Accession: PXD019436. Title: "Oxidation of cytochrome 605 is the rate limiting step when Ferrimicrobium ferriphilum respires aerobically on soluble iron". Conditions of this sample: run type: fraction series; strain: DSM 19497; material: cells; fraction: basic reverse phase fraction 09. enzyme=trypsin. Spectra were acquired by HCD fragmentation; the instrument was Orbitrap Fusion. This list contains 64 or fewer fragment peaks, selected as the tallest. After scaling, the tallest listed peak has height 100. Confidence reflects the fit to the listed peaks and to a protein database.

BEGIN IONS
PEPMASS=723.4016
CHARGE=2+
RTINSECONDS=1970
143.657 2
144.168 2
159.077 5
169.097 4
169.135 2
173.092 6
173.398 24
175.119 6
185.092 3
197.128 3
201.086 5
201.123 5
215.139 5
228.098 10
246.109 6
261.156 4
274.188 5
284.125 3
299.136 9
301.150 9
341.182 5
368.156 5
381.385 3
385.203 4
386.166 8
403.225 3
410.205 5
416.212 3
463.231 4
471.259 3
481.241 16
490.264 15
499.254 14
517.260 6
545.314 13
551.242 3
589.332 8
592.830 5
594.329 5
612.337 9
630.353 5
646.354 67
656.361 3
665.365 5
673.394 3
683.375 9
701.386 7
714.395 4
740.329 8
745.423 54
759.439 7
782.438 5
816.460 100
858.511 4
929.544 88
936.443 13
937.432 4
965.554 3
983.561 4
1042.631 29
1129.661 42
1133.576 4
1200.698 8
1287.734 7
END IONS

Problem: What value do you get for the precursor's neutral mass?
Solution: The calculation (m/z − 1.00728) × 2 returns 1444.789 Da.

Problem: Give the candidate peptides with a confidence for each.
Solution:
#1 TGSASLLAVGVSEVR - very high

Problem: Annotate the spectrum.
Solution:
159.077,b2
175.119,y1
201.123,internal SL
228.098,b3-H2O
246.109,b3
274.188,y2
299.136,b4-H2O
386.166,b5-H2O
490.264,y4
499.254,b6-H2O
517.260,b6
589.332,y5
612.337,b7-H2O
630.353,b7
646.354,y6
673.394,a8
683.375,b8-H2O
701.386,b8
714.395,parent-H2O²⁺
745.423,y7
782.438,b9-H2O
816.460,y8
929.544,y9
1042.631,y10
1129.661,y11
1200.698,y12
1287.734,y13